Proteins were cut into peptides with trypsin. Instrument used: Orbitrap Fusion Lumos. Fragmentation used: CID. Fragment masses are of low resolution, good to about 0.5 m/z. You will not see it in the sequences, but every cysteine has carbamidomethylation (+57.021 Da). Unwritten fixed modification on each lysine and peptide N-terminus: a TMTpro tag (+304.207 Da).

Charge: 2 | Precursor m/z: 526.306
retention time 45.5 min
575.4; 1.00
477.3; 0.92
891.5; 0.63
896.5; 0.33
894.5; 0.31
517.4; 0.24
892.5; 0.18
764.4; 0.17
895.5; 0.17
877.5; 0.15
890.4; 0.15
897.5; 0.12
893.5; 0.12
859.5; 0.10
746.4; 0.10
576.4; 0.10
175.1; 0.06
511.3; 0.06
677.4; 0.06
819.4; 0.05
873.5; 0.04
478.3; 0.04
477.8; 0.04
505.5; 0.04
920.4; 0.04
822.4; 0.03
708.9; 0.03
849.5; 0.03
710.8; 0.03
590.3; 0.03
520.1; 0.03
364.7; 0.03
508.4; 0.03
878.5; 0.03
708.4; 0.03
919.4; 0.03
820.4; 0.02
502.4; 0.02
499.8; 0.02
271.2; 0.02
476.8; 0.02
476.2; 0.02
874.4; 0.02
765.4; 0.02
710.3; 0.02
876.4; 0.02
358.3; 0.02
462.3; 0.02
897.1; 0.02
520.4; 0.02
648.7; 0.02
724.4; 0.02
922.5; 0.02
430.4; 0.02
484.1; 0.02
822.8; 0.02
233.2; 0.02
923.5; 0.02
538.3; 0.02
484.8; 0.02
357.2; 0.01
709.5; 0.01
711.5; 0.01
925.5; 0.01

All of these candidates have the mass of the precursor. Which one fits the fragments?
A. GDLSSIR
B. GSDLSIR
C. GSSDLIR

A
Ion types: b and y; matched: 8 for A, 4 for B and 3 for C.

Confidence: probable, 95%
Assigned peaks: {"y5": 575.4, "b2": 477.3, "parent-18(2+)": 517.4, "b5": 764.4, "b6": 877.5, "b6-18": 859.5, "b5-18": 746.4, "y5 M+1": 576.4, "y1": 175.1, "b4": 677.4, "a6": 849.5, "b3": 590.3, "b6 M+1": 878.5, "y2-17": 271.2, "b5 M+1": 765.4}